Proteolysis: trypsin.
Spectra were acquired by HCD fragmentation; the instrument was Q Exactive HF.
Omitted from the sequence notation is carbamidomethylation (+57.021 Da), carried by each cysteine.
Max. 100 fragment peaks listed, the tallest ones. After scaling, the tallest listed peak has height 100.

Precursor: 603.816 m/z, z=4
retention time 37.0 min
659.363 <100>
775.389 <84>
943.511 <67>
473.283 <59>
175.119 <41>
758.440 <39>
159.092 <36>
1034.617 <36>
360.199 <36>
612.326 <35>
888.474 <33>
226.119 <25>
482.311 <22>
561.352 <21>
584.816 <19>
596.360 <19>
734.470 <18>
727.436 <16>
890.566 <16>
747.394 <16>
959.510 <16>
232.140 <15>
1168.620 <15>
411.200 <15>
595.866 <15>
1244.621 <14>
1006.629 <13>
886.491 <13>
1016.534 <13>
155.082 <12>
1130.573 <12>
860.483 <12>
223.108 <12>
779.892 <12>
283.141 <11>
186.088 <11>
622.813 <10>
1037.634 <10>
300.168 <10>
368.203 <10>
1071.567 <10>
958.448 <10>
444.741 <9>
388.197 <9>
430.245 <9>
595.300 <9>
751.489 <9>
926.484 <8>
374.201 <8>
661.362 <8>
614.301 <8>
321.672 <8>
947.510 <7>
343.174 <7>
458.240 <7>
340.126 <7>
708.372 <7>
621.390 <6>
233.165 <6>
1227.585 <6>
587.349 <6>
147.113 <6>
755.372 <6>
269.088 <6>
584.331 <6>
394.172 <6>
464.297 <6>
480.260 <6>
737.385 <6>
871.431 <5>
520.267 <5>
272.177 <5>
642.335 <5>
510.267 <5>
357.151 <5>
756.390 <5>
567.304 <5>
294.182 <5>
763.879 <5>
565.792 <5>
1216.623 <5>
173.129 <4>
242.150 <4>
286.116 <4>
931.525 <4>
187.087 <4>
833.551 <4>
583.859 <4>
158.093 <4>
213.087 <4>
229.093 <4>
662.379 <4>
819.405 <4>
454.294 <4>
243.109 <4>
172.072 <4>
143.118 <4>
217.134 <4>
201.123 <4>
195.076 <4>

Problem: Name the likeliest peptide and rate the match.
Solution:
#1 NPRPFYLAGNNPQGQVWLQGR: 99%

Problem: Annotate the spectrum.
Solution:
175.119: y1
232.140: y2
360.199: y3
473.283: y4
659.363: y5
886.491: y7
943.511: y8
1071.567: y9
1168.620: y10
584.816: y10^2
368.203: b3
612.326: b5
775.389: b6
388.197: b6^2
888.474: b7
444.741: b7^2
959.510: b8
480.260: b8^2
1016.534: b9
1130.573: b10
565.792: b10^2
1244.621: b11
622.813: b11^2
763.879: b14^2
158.093: y1-NH3
343.174: y3-NH3
642.335: y5-NH3
321.672: y5-NH3^2
926.484: y8-NH3
195.076: b2-NH3
595.300: b5-NH3
1227.585: b11-NH3
614.301: b11-NH3^2
755.372: b14-NH3^2
584.331: a5
747.394: a6
860.483: a7
1216.623: a11
172.072: int(GN)
186.088: int(QG)
226.119: int(PQ)
229.093: int(NN)
242.150: int(LQ)
243.109: int(AGN)
283.141: int(PQG)
286.116: int(GNN)
357.151: int(AGNN)
411.200: int(PQGQ)
510.267: int(PQGQV)
159.092: immonium W

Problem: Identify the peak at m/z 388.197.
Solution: What appears at m/z 388.197 is b6^2, namely the first 6 residues (NPRPFY), charge 2+.

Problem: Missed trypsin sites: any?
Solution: Count: 0.